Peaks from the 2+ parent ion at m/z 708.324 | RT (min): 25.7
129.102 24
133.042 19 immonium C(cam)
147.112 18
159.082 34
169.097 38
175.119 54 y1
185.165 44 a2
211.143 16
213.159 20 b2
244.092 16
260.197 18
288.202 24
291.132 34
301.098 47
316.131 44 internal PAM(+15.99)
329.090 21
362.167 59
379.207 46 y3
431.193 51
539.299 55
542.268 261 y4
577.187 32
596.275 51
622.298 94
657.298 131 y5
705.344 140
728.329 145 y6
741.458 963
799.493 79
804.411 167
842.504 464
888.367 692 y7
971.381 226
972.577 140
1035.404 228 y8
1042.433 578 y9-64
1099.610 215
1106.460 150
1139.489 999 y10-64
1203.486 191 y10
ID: IVPAM(+15.99)C(+57.02)ADYGFR, firm, 99%
Chemical formula: C62H94N16O18S2 | Intensity explained: 52% | Bond coverage: 8 of 11 | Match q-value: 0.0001 | Taxon: Chlamydomonas reinhardtii | Residues the ladder does not order: I1-V2, P3-A4, G10-F11

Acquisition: In terms of species, the sample is from Chlamydomonas reinhardtii. Conditions of this sample: material: cells, membrane-enriched pellet; treatment: control (UV-B blocked); time: 16 h; medium: High Salt Medium. Proteolysis was carried out with trypsin. Instrument for these spectra: Q Exactive HF.